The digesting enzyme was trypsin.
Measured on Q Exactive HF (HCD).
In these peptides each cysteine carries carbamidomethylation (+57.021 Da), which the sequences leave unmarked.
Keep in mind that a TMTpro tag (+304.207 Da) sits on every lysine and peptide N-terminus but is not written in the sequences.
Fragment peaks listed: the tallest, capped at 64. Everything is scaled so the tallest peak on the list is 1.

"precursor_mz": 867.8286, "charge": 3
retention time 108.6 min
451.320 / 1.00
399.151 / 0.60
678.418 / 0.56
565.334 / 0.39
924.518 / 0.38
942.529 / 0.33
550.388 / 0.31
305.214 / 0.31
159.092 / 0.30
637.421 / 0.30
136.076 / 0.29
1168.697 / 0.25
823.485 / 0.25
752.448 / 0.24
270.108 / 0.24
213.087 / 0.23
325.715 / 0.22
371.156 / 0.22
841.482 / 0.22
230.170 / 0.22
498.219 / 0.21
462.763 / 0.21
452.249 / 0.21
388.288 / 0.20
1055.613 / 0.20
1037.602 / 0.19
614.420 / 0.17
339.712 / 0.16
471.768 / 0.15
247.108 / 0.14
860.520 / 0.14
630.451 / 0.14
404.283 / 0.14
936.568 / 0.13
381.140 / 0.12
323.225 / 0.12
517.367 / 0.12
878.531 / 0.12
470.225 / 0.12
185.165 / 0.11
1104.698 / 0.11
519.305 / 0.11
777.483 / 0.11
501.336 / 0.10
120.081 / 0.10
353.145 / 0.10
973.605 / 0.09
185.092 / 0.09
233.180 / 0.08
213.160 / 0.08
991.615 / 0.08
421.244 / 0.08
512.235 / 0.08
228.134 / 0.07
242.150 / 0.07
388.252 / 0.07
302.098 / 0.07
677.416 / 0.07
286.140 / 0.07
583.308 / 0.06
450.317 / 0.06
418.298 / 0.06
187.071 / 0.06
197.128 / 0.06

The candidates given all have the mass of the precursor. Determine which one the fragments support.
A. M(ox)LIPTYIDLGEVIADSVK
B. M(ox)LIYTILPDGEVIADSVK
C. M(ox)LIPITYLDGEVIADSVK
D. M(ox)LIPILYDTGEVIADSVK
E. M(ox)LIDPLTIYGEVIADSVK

Candidate B. b and y ions that find a matching peak: 9 for A, 13 for B, 9 for C, 9 for D and 9 for E.

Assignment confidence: 99%
Identified fragments: imm(Y) at 136.08, int(PD-28) at 185.09, int(VI-28) at 185.17, int(GE) at 187.07, int(PD) at 213.09, int(VI) at 213.16, int(PDG) at 270.11, int(GEV) at 286.14, int(DGE) at 302.10, cleaved tag at 305.21, int(PDGE) at 399.15, y1 at 451.32, b1 at 452.25, int(PDGEV) at 498.22, b2-64 at 501.34, y2 at 550.39, b2 at 565.33, b3-64 at 614.42, y3 at 637.42, b3 at 678.42, y4 at 752.45, b4-64 at 777.48, y5 at 823.49, b4 at 841.48, b5-64 at 878.53, b5-18 at 924.52, y6 at 936.57, b5 at 942.53, b6-64 at 991.62, b6-18 at 1037.60, b6 at 1055.61, b7-64 at 1104.70, b7 at 1168.70